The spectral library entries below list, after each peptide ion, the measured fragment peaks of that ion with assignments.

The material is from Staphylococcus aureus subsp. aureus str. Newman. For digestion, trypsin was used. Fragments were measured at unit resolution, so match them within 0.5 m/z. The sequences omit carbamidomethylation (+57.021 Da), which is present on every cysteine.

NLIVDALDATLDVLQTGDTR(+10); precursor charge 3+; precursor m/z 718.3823
[228.1, 1006] <b2>
[286.3, 435] <y2>
[324.2, 252] <b3-NH3>
[341.2, 2046] <b3>
[342.3, 218]
[371.2, 174]
[401.1, 260] <y3>
[440.3, 640] <b4>
[458.2, 1183] <y4>
[502.4, 228]
[539.4, 442]
[540.5, 206]
[541.4, 608]
[551.2, 212]
[559.3, 1404] <y5>
[560.3, 206] <y5 M+1>
[561.5, 589]
[605.4, 344]
[609.3, 314] <b6-NH3>
[625.2, 341]
[626.6, 401]
[669.3, 1034] <y6-H2O>
[677.5, 956] <b13 2+>
[683.5, 560]
[687.4, 1603] <y6>
[698.8, 515]
[700.6, 903]
[701.4, 448]
[706.5, 1540]
[755.7, 451]
[764.4, 243] <y14 2+>
[781.6, 258]
[782.6, 1618]
[783.6, 587]
[800.4, 1249] <y7>
[801.4, 306] <y7 M+1>
[839.7, 479]
[848.7, 2968] <b16 2+ or y16-H2O 2+>
[857.5, 1922] <y16 2+>
[889.2, 1031]
[895.7, 712]
[896.6, 920]
[898.1, 9999] <y17-H2O 2+>
[899.3, 715]
[907.2, 9018] <y17 2+>
[945.7, 655]
[954.7, 9042] <y18-H2O 2+>
[955.8, 514]
[963.8, 6957] <y18 2+>
[996.8, 425]
[1009.8, 629]
[1014.6, 530] <y9>
[1015.7, 550]
[1016.6, 441]
[1025.0, 422]
[1027.7, 351]
[1109.5, 183]
[1121.8, 196]
[1126.7, 502]
[1127.8, 491]
[1139.8, 197]
[1239.8, 251]
[1254.8, 1002] <b12>
[1255.8, 190] <b12 M+1>
Confidence in the match: firm